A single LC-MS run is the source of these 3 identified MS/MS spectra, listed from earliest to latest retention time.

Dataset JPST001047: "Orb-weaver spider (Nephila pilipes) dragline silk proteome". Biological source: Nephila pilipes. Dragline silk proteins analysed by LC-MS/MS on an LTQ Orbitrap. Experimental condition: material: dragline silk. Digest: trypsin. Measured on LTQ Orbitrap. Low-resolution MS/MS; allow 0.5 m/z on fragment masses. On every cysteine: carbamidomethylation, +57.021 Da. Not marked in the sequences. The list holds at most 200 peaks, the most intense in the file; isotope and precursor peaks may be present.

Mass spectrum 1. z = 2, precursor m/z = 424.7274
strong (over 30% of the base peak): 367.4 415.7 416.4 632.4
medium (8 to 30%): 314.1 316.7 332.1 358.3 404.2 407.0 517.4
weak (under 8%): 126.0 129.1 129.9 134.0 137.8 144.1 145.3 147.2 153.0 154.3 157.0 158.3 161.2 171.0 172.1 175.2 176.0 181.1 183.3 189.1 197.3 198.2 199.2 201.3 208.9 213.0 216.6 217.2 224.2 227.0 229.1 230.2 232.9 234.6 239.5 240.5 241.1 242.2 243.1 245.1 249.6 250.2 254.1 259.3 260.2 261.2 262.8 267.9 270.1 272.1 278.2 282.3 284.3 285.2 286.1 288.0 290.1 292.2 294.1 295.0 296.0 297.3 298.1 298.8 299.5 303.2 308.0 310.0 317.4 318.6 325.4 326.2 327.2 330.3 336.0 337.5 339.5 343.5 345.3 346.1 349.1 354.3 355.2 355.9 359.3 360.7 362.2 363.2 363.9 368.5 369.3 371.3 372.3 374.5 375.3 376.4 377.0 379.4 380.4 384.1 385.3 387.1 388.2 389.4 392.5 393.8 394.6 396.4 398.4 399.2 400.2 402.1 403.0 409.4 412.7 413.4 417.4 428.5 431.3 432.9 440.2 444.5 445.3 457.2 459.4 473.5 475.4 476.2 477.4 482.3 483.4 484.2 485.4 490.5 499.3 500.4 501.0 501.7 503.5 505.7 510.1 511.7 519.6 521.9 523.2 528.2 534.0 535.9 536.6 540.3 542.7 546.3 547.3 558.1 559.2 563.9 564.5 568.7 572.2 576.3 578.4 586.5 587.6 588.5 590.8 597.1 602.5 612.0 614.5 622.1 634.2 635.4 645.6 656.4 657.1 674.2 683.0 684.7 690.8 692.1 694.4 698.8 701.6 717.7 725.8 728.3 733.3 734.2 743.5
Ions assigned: y1+ +R at 175.2; y2+ +K at 303.2; y3+ +T at 404.2; y4+ +L at 517.4; y4++ at 259.3; y5+ +D at 632.4; y5++ at 316.7; y6++ +T at 367.4; b2+ +DT at 217.2; b3+ +D at 332.1; y5-H2O+ at 614.5; y6-H2O++ at 358.3; b2-H2O+ at 199.2; b3-H2O+ at 314.1; b5-H2O+ at 528.2; a2+ at 189.1; precursor-H2O++ at 415.7
Hits:
  DTDLTKR, high

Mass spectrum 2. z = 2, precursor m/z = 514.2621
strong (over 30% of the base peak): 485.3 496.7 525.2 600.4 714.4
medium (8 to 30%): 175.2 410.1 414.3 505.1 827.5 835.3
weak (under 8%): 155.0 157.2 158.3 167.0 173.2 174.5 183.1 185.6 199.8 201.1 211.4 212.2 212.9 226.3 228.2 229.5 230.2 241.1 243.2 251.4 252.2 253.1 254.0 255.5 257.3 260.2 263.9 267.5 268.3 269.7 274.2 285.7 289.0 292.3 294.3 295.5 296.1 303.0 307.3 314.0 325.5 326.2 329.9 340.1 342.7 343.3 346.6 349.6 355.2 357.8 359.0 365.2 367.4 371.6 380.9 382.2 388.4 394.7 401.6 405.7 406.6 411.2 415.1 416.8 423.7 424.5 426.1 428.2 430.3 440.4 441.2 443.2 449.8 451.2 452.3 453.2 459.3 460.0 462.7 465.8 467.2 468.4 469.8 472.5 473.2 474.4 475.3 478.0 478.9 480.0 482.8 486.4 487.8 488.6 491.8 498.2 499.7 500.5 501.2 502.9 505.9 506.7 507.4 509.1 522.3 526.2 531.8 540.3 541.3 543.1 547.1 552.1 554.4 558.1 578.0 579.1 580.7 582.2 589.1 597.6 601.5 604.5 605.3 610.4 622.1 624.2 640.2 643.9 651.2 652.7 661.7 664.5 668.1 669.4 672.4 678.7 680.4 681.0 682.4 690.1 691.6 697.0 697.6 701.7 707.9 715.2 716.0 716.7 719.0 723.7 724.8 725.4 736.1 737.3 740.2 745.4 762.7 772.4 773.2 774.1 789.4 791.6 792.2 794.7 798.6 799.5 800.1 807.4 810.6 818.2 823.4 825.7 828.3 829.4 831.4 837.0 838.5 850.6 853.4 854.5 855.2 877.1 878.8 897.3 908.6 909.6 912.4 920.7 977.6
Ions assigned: y1+ +R at 175.2; y2+ +V at 274.2; y3+ +N at 388.4; y4+ +P at 485.3; y5+ +D at 600.4; y6+ +N at 714.4; y6++ at 357.8; y7+ +I at 827.5; y7++ at 414.3; y8++ +A at 449.8; b2+ +EA at 201.1; b3-H2O+ at 296.1; b4-H2O+ at 410.1; b8-H2O+ at 835.3; precursor-H2O++ at 505.1; b4-H2O+ iso1 at 411.2; y4+ iso1 at 486.4; y5+ iso1 at 601.5; y6+ iso1 at 715.2; y7+ iso1 at 828.3
Hits:
  EAINDPNVR, high

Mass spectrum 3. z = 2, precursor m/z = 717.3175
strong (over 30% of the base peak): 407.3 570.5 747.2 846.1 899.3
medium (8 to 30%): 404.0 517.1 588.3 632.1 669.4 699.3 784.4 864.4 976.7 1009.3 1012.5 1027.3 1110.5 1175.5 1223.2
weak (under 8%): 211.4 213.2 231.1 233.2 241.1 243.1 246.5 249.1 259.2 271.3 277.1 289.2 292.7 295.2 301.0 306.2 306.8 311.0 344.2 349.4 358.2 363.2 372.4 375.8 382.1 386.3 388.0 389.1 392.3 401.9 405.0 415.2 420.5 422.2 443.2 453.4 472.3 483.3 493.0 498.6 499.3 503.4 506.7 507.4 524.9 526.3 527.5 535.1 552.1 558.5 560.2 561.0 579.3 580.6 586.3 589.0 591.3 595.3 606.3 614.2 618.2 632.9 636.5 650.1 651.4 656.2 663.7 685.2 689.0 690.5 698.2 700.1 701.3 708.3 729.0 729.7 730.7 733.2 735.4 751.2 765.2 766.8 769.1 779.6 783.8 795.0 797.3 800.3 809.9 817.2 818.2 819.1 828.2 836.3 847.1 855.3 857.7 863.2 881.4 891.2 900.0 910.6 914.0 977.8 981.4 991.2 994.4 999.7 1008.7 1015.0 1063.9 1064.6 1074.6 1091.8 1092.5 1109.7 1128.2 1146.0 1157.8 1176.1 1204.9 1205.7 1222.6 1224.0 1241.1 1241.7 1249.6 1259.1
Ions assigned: y2+ +MR at 306.2; y3+ +T at 407.3; y4+ +Y at 570.5; y5+ +V at 669.4; y6+ +D at 784.4; y7+ +D at 899.3; y8+ +I at 1012.5; y8++ at 506.7; y9+ +Y at 1175.5; y9++ at 588.3; b2+ +EE at 259.2; b3+ +Y at 422.2; b4+ +I at 535.1; b5+ +D at 650.1; b7+ +DV at 864.4; b8+ +Y at 1027.3; b3-H2O+ at 404.0; b4-H2O+ at 517.1; b5-H2O+ at 632.1; b6-H2O+ at 747.2; b8-H2O+ at 1009.3; b9-H2O+ at 1110.5; a4+ at 507.4; b3-H2O+ iso1 at 405.0
Hits:
  EEYIDDVYTMR, high